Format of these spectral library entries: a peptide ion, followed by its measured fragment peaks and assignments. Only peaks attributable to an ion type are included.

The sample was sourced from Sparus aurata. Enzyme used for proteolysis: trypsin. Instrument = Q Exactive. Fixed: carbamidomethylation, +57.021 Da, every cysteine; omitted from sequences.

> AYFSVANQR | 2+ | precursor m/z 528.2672
84.045/13 immonium Q-NH3
87.056/7 immonium N
101.071/8 immonium Q
112.087/6 immonium R-NH3
120.081/81 immonium F
136.075/87 immonium Y
143.117/23 VA-CO internal
158.092/5 y1-NH3
159.112/4 SV-CO internal
169.097/4 SV-H2O internal
171.112/17 VA internal
175.118/26 y1
187.107/4 SV internal
207.112/100 a2
235.107/52 b2
303.176/7 y2
400.193/4 y3-NH3
417.219/10 y3
488.256/41 y4
587.324/27 y5
674.355/54 y6
821.423/37 y7
Probability: 99%

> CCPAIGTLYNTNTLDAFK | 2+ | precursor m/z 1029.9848
147.113/18 y1
169.097/40 PA internal
321.068/98 b2
365.218/26 y3
480.245/29 y4
489.158/81 b4
574.244/19 a5
602.240/23 b5
909.465/23 y8
1023.506/37 y9
1186.568/36 y10
1299.657/27 y11
1457.721/100 y13
1570.813/31 y14
1738.892/51 y16
Probability: 99%

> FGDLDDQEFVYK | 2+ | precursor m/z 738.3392
102.055/10 immonium E
120.080/100 immonium F
129.102/29 y1-H2O
130.086/15 y1-NH3
136.075/32 immonium Y
147.112/27 y1
201.122/32 DL-CO internal
205.096/10 b2
229.118/10 DL internal
244.092/6 DQ internal
258.107/5 QE internal
277.116/5 EF internal
310.174/18 y2
320.123/33 b3
409.243/7 y3
488.159/5 DDQE internal
556.309/8 y4
685.353/5 y5
928.429/9 y7
1043.461/12 y8
1328.592/5 y11
Probability: 99%

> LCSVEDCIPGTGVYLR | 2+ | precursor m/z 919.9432
133.042/15 immonium C(cam)
136.074/22 immonium Y
175.118/23 y1
258.143/6 TGV internal
274.119/9 b2
343.141/9 b3-H2O
361.151/12 b3
862.471/100 y8
975.556/8 y9
1135.592/22 y10
1250.607/12 y11
1379.648/18 y12
1565.749/9 y14
Probability: 99%